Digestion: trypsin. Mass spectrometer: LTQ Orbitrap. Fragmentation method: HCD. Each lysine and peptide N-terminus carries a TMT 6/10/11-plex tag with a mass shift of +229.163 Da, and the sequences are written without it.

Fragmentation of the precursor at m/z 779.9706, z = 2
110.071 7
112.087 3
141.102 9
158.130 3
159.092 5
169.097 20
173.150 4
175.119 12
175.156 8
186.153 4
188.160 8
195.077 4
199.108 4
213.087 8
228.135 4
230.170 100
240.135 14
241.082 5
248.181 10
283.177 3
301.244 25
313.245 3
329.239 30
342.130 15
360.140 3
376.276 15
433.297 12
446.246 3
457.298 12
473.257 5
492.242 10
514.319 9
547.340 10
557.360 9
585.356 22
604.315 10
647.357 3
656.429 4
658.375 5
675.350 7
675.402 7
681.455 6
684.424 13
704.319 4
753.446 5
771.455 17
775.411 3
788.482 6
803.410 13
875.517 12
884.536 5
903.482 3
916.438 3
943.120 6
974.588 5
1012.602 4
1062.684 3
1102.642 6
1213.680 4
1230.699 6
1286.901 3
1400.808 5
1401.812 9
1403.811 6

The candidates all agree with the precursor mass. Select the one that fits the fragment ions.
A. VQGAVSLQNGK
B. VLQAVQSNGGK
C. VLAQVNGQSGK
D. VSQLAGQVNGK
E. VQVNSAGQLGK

A (VQGAVSLQNGK).

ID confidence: confident
Assignments:
m/z 376.276: y1
m/z 433.297: y2
m/z 547.340: y3
m/z 675.402: y4
m/z 788.482: y5
m/z 875.517: y6
m/z 974.588: y7
m/z 1102.642: y9
m/z 1230.699: y10
m/z 329.239: b1
m/z 457.298: b2
m/z 514.319: b3
m/z 585.356: b4
m/z 684.424: b5
m/z 771.455: b6
m/z 884.536: b7
m/z 1012.602: b8
m/z 658.375: y4-17
m/z 1213.680: y10-17
m/z 753.446: b6-18
m/z 301.244: a1
m/z 557.360: a4
m/z 656.429: a5
m/z 228.135: int. GAV
m/z 230.170: tag ion